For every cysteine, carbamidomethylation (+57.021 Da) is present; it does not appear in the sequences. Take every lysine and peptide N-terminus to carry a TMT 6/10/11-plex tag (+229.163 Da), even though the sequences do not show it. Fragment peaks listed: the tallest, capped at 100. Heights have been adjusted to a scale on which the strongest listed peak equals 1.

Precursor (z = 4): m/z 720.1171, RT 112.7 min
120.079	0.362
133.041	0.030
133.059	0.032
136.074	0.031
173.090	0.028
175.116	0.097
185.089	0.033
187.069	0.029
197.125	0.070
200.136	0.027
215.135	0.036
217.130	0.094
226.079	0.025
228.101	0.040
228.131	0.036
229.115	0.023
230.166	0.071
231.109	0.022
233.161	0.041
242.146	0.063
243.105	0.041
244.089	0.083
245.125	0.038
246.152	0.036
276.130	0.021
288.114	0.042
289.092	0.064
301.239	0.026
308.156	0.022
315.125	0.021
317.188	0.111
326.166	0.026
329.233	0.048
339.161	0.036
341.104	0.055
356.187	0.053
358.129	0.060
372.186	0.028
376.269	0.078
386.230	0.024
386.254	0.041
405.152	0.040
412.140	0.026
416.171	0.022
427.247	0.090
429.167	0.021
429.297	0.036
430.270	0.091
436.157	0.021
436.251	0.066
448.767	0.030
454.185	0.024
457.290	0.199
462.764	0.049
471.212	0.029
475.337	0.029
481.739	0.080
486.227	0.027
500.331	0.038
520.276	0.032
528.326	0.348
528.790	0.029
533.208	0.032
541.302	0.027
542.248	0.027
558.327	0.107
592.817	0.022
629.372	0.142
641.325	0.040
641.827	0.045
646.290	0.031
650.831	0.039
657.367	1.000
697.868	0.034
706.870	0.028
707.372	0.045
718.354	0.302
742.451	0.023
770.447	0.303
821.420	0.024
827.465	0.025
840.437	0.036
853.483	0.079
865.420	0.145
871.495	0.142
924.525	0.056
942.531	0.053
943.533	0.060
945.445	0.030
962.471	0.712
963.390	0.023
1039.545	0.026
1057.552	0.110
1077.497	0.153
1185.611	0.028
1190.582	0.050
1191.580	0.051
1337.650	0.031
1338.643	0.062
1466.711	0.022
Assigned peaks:
m/z 120.079: F immonium
m/z 133.041: C(cam) immonium
m/z 173.090: internal TA
m/z 175.116: y1
m/z 187.069: internal AD
m/z 197.125: internal LT-H2O
m/z 200.136: internal NL-CO
m/z 215.135: internal LT
m/z 217.130: internal PF-CO
m/z 228.131: internal NL
m/z 229.115: internal ID
m/z 230.166: intact tag
m/z 242.146: internal LQ
m/z 243.105: internal QN
m/z 244.089: internal DQ
m/z 245.125: internal PF
m/z 246.152: y2
m/z 276.130: internal QF
m/z 288.114: internal TAD
m/z 289.092: internal CQ
m/z 301.239: a1
m/z 315.125: internal ADQ
m/z 317.188: y3
m/z 326.166: internal IDP
m/z 329.233: b1
m/z 356.187: internal QNL
m/z 358.129: internal DQN
m/z 386.254: b2
m/z 405.152: internal PFC
m/z 416.171: internal TADQ
m/z 429.167: internal ADQN
m/z 429.297: a3
m/z 430.270: y4
m/z 436.157: internal FCQ
m/z 457.290: b3
m/z 471.212: internal DQNL
m/z 481.739: y8^2+
m/z 500.331: a4
m/z 528.326: b4
m/z 533.208: internal PFCQ
m/z 541.302: y5-NH3
m/z 558.327: y5
m/z 629.372: a5
m/z 646.290: internal PFCQI
m/z 657.367: b5
m/z 718.354: y6
m/z 742.451: a6
m/z 770.447: b6
m/z 853.483: b7-H2O
m/z 865.420: y7
m/z 871.495: b7
m/z 924.525: b8-H2O
m/z 942.531: b8
m/z 943.533: b8 isotope
m/z 945.445: y8-NH3
m/z 962.471: y8
m/z 1039.545: b9-H2O
m/z 1057.552: b9
m/z 1077.497: y9
m/z 1185.611: b10
m/z 1190.582: y10
m/z 1191.580: y10 isotope
m/z 1337.650: y11
Leading candidate: VGAAELTADQNLQFIDPFCQIAAR (confident)
Modifications: only the fixed ones | Theoretical neutral mass: 2876.4694 Da | Matched intensity: 82% | Bond coverage: 21 of 23 | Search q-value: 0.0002 | Source protein: Ribosomal RNA processing protein 1 homolog A (Rrp1, P56183) | Location: 180-203 | Order taken from the database: N11-Q13

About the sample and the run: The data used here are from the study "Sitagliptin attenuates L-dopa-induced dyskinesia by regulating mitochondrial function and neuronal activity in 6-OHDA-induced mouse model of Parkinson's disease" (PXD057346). The biological material was derived from Mus musculus. The sample: run type: fraction series; material: striatum; mixed conditions: vehicle + L-dopa and sitagliptin + L-dopa; fraction: fraction 05. Protease: trypsin. For these measurements the instrument was Orbitrap Exploris 240 and fragmentation was done by HCD.